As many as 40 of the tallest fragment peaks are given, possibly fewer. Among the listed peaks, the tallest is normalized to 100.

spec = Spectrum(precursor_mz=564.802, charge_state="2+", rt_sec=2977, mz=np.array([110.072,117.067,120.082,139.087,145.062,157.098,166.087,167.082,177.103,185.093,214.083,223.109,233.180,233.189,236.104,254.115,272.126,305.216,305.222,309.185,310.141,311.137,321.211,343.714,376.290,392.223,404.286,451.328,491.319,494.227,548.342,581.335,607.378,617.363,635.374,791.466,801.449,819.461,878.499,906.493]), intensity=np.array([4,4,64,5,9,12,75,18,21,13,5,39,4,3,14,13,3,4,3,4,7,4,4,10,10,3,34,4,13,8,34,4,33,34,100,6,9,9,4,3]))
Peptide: [TMTpro]-VSGSPSSGF, 99%
PTMs: a TMTpro tag on the N-terminus
Elemental formula: C43[13C]7H78N10[15N]2O17
Intensity explained: 86%
Cleavages seen: 7 of 8
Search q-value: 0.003
Measured neutral mass: 1127.589 Da
Cleavage: one end was not made by the enzyme
Residues whose order the peaks leave open: P5-S6
Marked peaks:
y1	166.087
y2	223.109
y3	310.141
y5	494.227
b1	404.286
b2	491.319
b3	548.342
b4	635.374
b6	819.461
b7	906.493
b4-H2O	617.363
b6-H2O	801.449
a1	376.290
a4	607.378
a6	791.466
a7	878.499
int(SG-CO)	117.067
int(SG)	145.062
int(SP-CO)	157.098
int(SP-H2O)	167.082
int(SP)	185.093
int(SPS-H2O)	254.115
int(SPS)	272.126
Imm-F	120.082
cleaved tag	305.216

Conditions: The material is from Mus musculus. Sample conditions: material: whole brain. Protein cleavage by trypsin. Instrument: Q Exactive HF-X; fragmentation: HCD.